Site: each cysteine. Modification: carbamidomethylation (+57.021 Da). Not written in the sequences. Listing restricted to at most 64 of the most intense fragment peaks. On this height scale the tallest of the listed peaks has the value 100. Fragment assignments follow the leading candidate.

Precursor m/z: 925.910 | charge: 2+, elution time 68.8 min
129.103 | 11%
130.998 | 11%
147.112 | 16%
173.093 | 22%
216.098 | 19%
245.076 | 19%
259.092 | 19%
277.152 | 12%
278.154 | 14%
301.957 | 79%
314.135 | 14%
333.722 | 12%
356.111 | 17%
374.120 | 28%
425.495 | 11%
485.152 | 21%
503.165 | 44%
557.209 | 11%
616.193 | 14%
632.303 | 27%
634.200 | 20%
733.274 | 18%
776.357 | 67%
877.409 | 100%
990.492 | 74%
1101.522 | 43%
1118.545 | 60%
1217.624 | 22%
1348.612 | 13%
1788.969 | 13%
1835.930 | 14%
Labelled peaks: 147.112 [y1], 278.154 [y2], 632.303 [y6], 776.357 [y8], 877.409 [y9], 990.492 [y10], 1118.545 [y11], 1217.624 [y12], 245.076 [b2], 374.120 [b3], 503.165 [b4], 634.200 [b5], 733.274 [b6], 129.103 [y1-H2O], 1101.522 [y11-NH3], 356.111 [b3-H2O], 485.152 [b4-H2O], 616.193 [b5-H2O], 259.092 [int. EE]
Ranking:
- EDEEMVQITGSPDAAMK (99%)
Mods: none
Calculated mass: 1849.8074 Da
Matched intensity: 73%
Observed mass: 1849.805 Da
Residues the ladder does not order: E1-D2, G10-S11, P12-A15

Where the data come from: Sample: Arabidopsis thaliana. The sample: strain: Columbia-0; genotype: wild type. Digest: trypsin. Acquisition: HCD on Q Exactive HF.